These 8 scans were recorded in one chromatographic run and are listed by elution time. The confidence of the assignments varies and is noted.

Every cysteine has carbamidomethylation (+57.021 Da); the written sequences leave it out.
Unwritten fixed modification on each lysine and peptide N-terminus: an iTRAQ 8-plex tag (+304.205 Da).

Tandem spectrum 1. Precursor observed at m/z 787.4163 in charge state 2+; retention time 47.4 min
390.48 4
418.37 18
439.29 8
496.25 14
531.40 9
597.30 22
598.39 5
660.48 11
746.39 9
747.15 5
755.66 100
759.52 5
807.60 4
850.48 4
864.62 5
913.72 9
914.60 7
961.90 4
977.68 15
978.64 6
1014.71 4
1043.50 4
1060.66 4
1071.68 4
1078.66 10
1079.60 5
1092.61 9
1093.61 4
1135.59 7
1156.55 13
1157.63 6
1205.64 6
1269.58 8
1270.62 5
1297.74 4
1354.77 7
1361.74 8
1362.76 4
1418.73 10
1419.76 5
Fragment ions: 439.29 y(4) | 496.25 y(5) | 597.30 y(6) | 1043.50 y(10) | 1156.55 y(11) | 418.37 b(1) | 531.40 b(2) | 660.48 b(3) | 807.60 b(4) | 864.62 b(5) | 977.68 b(6) | 1078.66 b(7) | 1135.59 b(8) | 1361.74 b(10) | 1418.73 b(11) | 1060.66 b(7)-18 | 390.48 a(1) | 598.39 y(6) M+1 | 978.64 b(6) M+1 | 1079.60 b(7) M+1 | 1157.63 y(11) M+1 | 1362.76 b(10) M+1 | 1419.76 b(11) M+1
Match: ILEM(+15.99)GITGPEGH - 90%
Share of listed intensity explained: 50%

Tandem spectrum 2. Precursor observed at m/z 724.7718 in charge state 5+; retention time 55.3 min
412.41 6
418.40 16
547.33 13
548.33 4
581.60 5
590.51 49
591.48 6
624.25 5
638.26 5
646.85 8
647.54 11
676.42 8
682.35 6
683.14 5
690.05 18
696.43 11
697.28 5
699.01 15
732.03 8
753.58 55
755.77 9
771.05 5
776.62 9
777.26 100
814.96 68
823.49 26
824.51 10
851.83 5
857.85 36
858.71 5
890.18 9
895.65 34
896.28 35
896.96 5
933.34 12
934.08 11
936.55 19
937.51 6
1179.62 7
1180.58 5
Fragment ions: 696.43 y(14)(3+) | 857.85 y(19)(3+) | 895.65 y(20)(3+) | 933.34 y(21)(3+) | 418.40 b(1) | 547.33 b(2) | 676.42 b(3) | 823.49 b(4) | 936.55 b(5) | 1179.62 b(7) | 590.51 b(7)(2+) | 646.85 b(8)(2+) | 682.35 b(9)(2+) | 732.03 b(10)(2+) | 548.33 b(2) M+1 | 824.51 b(4) M+1 | 1180.58 b(7) M+1
Match: LEEM(+15.99)INELAVAM(+31.99)TAVKHEQEYMEVR - 30%; or LEEM(+15.99)INELAVAMTAVKHEQEYM(+31.99)EVR - 5%
Localization is not certain.

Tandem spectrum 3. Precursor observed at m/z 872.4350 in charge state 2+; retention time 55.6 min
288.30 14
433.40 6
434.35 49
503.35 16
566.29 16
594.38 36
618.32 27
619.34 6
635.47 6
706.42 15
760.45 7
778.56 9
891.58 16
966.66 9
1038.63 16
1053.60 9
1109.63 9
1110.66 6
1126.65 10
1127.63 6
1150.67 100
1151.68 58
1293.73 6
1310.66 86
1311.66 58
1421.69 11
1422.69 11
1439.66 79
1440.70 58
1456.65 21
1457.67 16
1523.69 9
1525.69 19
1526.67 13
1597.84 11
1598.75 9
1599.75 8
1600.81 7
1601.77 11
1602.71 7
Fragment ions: 288.30 y(2) | 635.47 y(4) | 706.42 y(5) | 966.66 y(7) | 1053.60 y(8) | 1150.67 y(9) | 1310.66 y(10) | 434.35 b(1) | 594.38 b(2) | 778.56 b(4) | 891.58 b(5) | 1038.63 b(6) | 1109.63 b(7) | 1456.65 b(9) | 618.32 y(4)-17 | 1293.73 y(10)-17 | 760.45 b(4)-18 | 566.29 a(2) | 619.34 y(4)-17 M+1 | 1110.66 b(7) M+1 | 1151.68 y(9) M+1 | 1311.66 y(10) M+1 | 1457.67 b(9) M+1
Match: ECPSIFAW(+31.99)EIR - 90%
Share of listed intensity explained: 67%

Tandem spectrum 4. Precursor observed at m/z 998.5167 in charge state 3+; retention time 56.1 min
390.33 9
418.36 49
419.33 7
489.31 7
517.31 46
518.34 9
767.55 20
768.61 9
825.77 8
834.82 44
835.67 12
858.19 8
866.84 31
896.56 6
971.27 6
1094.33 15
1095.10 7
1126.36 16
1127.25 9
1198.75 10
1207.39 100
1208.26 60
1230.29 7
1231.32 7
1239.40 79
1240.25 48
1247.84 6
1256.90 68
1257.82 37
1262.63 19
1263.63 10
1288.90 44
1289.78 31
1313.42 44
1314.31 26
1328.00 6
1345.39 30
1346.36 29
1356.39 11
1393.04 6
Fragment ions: 767.55 y(7) | 896.56 y(8) | 866.84 y(15)(2+) | 1126.36 y(19)(2+) | 1239.40 y(21)(2+) | 1288.90 y(22)(2+) | 418.36 b(1) | 517.31 b(2) | 1262.63 b(8) | 1230.29 y(21)-18(2+) | 390.33 a(1) | 489.31 a(2) | 419.33 b(1) M+1 | 518.34 b(2) M+1 | 768.61 y(7) M+1 | 1263.63 b(8) M+1
Match: IVPEGEW(+31.99)DQFM(+15.99)GSLREPLPATLR - 35%

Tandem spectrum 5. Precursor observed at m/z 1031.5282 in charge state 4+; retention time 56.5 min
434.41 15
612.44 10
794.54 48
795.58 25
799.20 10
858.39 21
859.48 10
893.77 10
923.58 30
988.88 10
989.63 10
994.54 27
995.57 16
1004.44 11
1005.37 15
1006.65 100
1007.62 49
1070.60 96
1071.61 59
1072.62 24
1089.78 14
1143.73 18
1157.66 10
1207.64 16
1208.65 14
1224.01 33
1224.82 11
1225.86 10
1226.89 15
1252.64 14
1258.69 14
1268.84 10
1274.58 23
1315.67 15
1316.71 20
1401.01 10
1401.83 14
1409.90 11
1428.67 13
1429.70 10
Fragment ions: none
Match: not identified

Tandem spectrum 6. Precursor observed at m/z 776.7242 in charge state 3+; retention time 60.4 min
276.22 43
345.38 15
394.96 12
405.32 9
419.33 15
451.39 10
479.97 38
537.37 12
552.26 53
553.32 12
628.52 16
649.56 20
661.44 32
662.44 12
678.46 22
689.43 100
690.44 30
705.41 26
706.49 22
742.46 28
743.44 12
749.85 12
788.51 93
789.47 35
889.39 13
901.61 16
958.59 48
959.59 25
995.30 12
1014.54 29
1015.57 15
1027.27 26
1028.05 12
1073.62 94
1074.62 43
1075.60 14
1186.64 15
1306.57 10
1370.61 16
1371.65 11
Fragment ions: 276.22 y(2) | 405.32 y(3) | 552.26 y(4) | 689.43 y(5) | 345.38 y(5)(2+) | 788.51 y(6) | 394.96 y(6)(2+) | 901.61 y(7) | 451.39 y(7)(2+) | 958.59 y(8) | 479.97 y(8)(2+) | 1073.62 y(9) | 537.37 y(9)(2+) | 1186.64 y(10) | 1014.54 b(6) | 628.52 b(8)(2+) | 1370.61 b(9) | 889.39 b(13)(2+) | 1027.27 b(15)(2+) | 705.41 b(10)-18(2+) | 553.32 y(4) M+1 | 690.44 y(5) M+1 | 789.47 y(6) M+1 | 959.59 y(8) M+1 | 1015.57 b(6) M+1 | 1074.62 y(9) M+1 | 1371.65 b(9) M+1
Match: M(+31.99)NGFIDQIDGIVHFETR - 80%

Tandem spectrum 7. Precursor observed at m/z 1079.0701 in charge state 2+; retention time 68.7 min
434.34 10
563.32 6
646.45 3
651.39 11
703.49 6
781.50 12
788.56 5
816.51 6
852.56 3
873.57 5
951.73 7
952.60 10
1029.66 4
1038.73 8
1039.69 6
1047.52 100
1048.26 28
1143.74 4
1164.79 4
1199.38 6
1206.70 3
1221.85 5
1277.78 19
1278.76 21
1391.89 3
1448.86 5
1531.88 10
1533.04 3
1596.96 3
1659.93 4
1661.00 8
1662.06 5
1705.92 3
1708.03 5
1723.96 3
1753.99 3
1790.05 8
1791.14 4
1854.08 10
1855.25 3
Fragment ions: 781.50 y(5) | 951.73 y(7) | 1277.78 y(11) | 1723.96 y(15) | 434.34 b(1) | 563.32 b(2) | 1206.70 b(9) | 1708.03 b(13) | 651.39 y(4)-17 | 1047.52 y(8)-17 | 1705.92 y(15)-18 | 852.56 a(5)
Match: EEM(+15.99)GIGGVLGLLW(+31.99)FQR - 40%

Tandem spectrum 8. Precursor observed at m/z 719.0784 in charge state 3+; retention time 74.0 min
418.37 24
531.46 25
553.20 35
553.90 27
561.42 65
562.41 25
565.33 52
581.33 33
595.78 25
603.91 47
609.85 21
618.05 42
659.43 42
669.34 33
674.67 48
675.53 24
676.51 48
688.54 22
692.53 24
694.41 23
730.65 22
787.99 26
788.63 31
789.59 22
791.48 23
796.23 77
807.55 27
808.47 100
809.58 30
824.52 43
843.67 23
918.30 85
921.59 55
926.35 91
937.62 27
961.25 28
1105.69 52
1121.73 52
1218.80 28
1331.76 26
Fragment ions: 565.33 y(2) | 694.41 y(3) | 808.47 y(4) | 921.59 y(5) | 418.37 b(1) | 531.46 b(2) | 659.43 b(3) | 843.67 b(5) | 1121.73 b(7) | 561.42 b(7)(2+) | 618.05 b(8)(2+) | 674.67 b(9)(2+) | 796.23 b(11)(2+) | 791.48 y(4)-17 | 809.58 y(4) M+1
Match: LLQALM(+31.99)DILNEKN - 90%
Share of listed intensity explained: 44%

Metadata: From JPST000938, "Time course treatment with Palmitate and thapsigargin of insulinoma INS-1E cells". The sample was sourced from Rattus rattus. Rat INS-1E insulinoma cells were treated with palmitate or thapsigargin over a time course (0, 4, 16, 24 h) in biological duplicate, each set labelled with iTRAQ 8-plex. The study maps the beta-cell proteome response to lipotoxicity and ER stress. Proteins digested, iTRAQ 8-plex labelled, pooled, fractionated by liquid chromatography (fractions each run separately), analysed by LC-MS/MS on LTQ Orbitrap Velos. Recorded for this sample: material: INS-1E insulinoma cells; strain: INS-1E. Cleaved with trypsin. Recorded with CID fragmentation (instrument: LTQ Orbitrap Velos). Fragment m/z values are accurate only to about 0.5.